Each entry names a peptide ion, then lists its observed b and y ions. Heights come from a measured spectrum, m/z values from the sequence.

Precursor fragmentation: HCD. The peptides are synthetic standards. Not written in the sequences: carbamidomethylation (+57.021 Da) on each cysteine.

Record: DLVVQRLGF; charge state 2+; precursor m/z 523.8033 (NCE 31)
166.086/6 "y1"
223.108/5 "y2"
229.118/55 "b2"
328.187/16 "b3"
360.214/3 "y6++"
409.748/2 "y7++"
492.293/9 "y4"
620.352/53 "y5"
711.415/4 "b6"
719.420/100 "y6"
818.488/51 "y7"
824.499/3 "b7"
881.520/3 "b8"

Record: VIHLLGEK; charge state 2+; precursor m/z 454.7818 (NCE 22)
147.113/4 "y1"
213.160/15 "b2"
333.177/4 "y3"
348.706/100 "y6++"
350.219/13 "b3"
405.248/19 "y7++"
446.261/9 "y4"
463.303/5 "b4"
559.345/15 "y5"
576.387/3 "b5"
696.404/48 "y6"
762.451/4 "b7"
809.488/3 "y7"

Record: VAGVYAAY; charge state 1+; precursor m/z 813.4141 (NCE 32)
171.113/19 "b2"
182.081/17 "y1"
228.134/100 "b3"
253.118/42 "y2"
324.155/7 "y3"
327.203/40 "b4"
487.219/8 "y4"
490.266/12 "b5"
561.303/14 "b6"
632.340/4 "b7"

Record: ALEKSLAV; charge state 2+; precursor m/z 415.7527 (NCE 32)
118.086/100 "y1"
185.128/55 "b2"
189.123/42 "y2"
302.207/2 "y3"
314.171/10 "b3"
357.213/8 "b7++"
380.234/2 "y7++"
389.239/4 "y4"
442.266/14 "b4"
517.334/26 "y5"
529.298/44 "b5"
642.382/31 "b6"
646.377/58 "y6"
713.419/17 "b7"
759.461/4 "y7"

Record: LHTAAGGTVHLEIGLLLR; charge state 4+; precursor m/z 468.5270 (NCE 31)
175.119/27 "y1"
201.147/5 "y3++"
251.150/56 "b2"
257.689/3 "y4++"
288.203/56 "y2"
352.198/12 "b3"
401.287/100 "y3"
423.235/10 "b4"
473.249/19 "b10++"
494.272/7 "b5"
514.371/18 "y4"
529.791/10 "b11++"
532.335/9 "y9++"
551.294/5 "b6"
571.393/40 "y5"
594.312/34 "b12++"
650.854/3 "b13++"
679.365/21 "b14++"
684.477/6 "y6"
689.414/7 "y13++"
724.933/2 "y14++"
808.431/10 "b9"
813.519/7 "y7"
926.603/9 "y8"
1063.662/2 "y9"

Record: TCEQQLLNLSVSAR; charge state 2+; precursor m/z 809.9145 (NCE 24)
175.119/7 "y1"
246.156/9 "y2"
262.086/38 "b2"
333.188/52 "y3"
391.128/22 "b3"
432.257/22 "y4"
519.187/24 "b4"
519.289/64 "y5"
614.854/2 "y11++"
632.373/34 "y6"
647.245/27 "b5"
679.375/5 "y12++"
746.416/92 "y7"
759.391/6 "y13++"
760.329/34 "b6"
859.500/100 "y8"
873.413/26 "b7"
972.584/65 "y9"
987.456/9 "b8"
1100.642/46 "y10"
1187.573/5 "b10"
1228.701/27 "y11"
1286.641/5 "b11"
1357.743/33 "y12"

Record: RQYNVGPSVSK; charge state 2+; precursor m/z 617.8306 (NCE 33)
147.113/70 "y1"
234.145/100 "y2"
331.174/12 "b5++"
333.213/17 "y3"
359.685/14 "b6++"
517.298/15 "y5"
562.273/27 "b4"
574.320/20 "y6"
661.342/43 "b5"
718.363/73 "b6"
902.448/44 "b8"
950.494/6 "y9"
1001.516/37 "b9"
1088.548/22 "b10"

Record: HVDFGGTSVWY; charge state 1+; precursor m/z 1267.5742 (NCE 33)
237.135/100 "b2"
352.162/77 "b3"
368.160/12 "y2"
499.230/41 "b4"
556.251/27 "b5"
613.273/30 "b6"
714.321/29 "b7"
801.353/64 "b8"
900.421/46 "b9"
1086.500/20 "b10"

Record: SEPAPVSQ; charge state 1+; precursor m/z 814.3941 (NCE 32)
147.076/3 "y1"
217.082/8 "b2"
234.108/40 "y2"
314.135/8 "b3"
333.177/3 "y3"
385.172/7 "b4"
430.230/100 "y4"
482.225/3 "b5"
501.267/5 "y5"
581.293/3 "b6"
598.320/38 "y6"

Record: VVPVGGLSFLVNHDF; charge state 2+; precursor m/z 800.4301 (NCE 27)
199.144/5 "b2"
296.197/2 "b3"
418.172/2 "y3"
532.215/4 "y4"
631.283/3 "y5"
701.362/100 "y13++"
744.367/3 "y6"
750.896/2 "y14++"
891.436/3 "y7"
978.468/6 "y8"
1091.552/1 "y9"
1148.573/2 "y10"
1205.595/14 "y11"
1304.663/2 "y12"
1401.716/8 "y13"